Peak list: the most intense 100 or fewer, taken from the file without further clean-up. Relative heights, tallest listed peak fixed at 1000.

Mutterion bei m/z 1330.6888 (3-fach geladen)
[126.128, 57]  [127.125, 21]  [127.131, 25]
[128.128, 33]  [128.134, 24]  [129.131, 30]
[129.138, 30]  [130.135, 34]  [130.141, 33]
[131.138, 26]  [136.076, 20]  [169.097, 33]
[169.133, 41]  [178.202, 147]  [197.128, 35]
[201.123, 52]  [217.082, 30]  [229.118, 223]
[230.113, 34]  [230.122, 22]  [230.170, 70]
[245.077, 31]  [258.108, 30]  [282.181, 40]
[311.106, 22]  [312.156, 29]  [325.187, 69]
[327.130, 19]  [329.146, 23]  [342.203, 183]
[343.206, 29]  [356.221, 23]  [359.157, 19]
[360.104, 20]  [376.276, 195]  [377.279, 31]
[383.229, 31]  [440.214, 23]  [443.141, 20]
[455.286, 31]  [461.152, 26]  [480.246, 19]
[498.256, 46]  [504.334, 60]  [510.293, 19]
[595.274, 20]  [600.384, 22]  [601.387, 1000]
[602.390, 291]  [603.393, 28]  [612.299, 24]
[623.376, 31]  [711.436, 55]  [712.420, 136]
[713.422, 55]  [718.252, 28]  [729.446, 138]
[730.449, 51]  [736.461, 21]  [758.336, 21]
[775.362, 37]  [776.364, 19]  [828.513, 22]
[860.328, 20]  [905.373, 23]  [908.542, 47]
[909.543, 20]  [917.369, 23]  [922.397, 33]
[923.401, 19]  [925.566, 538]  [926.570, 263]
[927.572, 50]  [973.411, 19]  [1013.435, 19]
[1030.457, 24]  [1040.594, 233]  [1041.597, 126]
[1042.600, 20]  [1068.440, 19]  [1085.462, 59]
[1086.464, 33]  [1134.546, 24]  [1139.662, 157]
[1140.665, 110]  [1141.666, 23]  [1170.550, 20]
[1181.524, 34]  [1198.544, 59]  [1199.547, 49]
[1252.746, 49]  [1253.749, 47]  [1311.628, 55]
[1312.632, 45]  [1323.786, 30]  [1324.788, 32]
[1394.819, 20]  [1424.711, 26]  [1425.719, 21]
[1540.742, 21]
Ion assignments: 376.276: y(1) | 504.334: y(2) | 601.387: y(3) | 729.446: y(4) | 828.513: y(5) | 925.566: y(6) | 1040.594: y(7) | 1139.662: y(8) | 1252.746: y(9) | 1323.786: y(10) | 1394.819: y(11) | 229.118: b(2) | 342.203: b(3) | 455.286: b(4) | 623.376: b(6) | 736.461: b(7) | 711.436: y(4)-H2O | 712.420: y(4)-NH3 | 908.542: y(6)-NH3 | 201.123: a(2) | 169.097: int(PA) | 169.133: int(PV-CO) | 197.128: int(PV) | 217.082: int(TD) | 230.113: int(TQ) | 245.077: int(DE) | 258.108: int(QE) | 282.181: int(LPA) | 311.106: int(YM(+15.99)) | 312.156: int(VDP) | 325.187: int(PVQ) | 329.146: int(QEA) | 356.221: int(ELL) | 359.157: int(TQE) | 360.104: int(DED) | 383.229: int(PALT) | 440.214: int(DPVQ) | 461.152: int(DEDT) | 498.256: int(PALTD) | 612.299: int(PALTDN) | 136.076: immonium Y | 230.170: intact tag | 126.128: reporter | 127.125: reporter | 127.131: reporter | 128.128: reporter | 128.134: reporter | 129.131: reporter | 129.138: reporter | 130.135: reporter | 130.141: reporter | 131.138: reporter | 230.122: b(2) iso1 | 343.206: b(3) iso1 | 377.279: y(1) iso1 | 602.390: y(3) iso1 | 603.393: y(3) iso2 | 713.422: y(4)-NH3 iso1 | 730.449: y(4) iso1 | 909.543: y(6)-NH3 iso1 | 926.570: y(6) iso1 | 927.572: y(6) iso2 | 1041.597: y(7) iso1 | 1042.600: y(7) iso2 | 1140.665: y(8) iso1 | 1141.666: y(8) iso2 | 1253.749: y(9) iso1 | 1324.788: y(10) iso1
Shortlist: {"VELLPALTDNYM(+15.99)YLIIDEDTQEAAIVDPVQPQK(+229.16)": "99%"}
PTMs: oxidation on M12 and a TMT 6/10/11-plex tag on K33 | Calculated mass: 3989.0434 Da | Precursor error: +0.3 ppm | Bonds covered: 16 of 32 | Protein match: Hydroxyacylglutathione hydrolase, mitochondrial (Hagh, Q99KB8) | Protein positions: 52-84 | Species: Mus musculus | Residues whose order the peaks leave open: V1-E2, P5-A6, T8-E22

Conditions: The sample analysed here came from Mus musculus. Sample conditions: run type: fraction series; material: liver; genotype: Hlcs floxed; time: 24 h fasted; tmt mix: eGFP-injected control and iCre-injected Hlcs liver knockout; fraction: 15. The digest was prepared with trypsin. Fragmentation by HCD; spectra measured on Orbitrap Fusion Lumos.